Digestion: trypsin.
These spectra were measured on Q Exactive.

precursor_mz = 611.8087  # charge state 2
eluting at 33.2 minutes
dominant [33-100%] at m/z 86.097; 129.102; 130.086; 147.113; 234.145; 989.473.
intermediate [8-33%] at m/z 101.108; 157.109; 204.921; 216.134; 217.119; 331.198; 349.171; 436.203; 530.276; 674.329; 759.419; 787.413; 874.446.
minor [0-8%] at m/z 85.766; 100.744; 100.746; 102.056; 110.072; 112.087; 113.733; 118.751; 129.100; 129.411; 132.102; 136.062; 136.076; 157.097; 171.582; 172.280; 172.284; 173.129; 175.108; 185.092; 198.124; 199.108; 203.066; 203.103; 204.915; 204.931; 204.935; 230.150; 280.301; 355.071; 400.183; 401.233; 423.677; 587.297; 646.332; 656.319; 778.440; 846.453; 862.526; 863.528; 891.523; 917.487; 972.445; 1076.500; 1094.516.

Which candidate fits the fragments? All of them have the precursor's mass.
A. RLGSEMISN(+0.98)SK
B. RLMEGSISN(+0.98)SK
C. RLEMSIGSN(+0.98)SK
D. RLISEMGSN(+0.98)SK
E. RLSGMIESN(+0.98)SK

Choice B (RLMEGSISN(+0.98)SK). Matched b and y ions: 9 for A, 12 for B, 9 for C, 8 for D and 8 for E.

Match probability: 99%
Fragment assignments: y1 147.113; y2 234.145; y3 349.171; y4 436.203; b3 401.233; b4 530.276; b5 587.297; b6 674.329; b7 787.413; b8 874.446; b9 989.473; b10 1076.500; y1-H2O 129.102; y1-NH3 130.086; y2-H2O 216.134; y2-NH3 217.119; b6-H2O 656.319; b9-NH3 972.445; a6 646.332; a7 759.419; a8 846.453; int SN(+0.98) 203.066; L/I immonium 86.097; K immonium 101.108; E immonium 102.056; R-NH3 immonium 112.087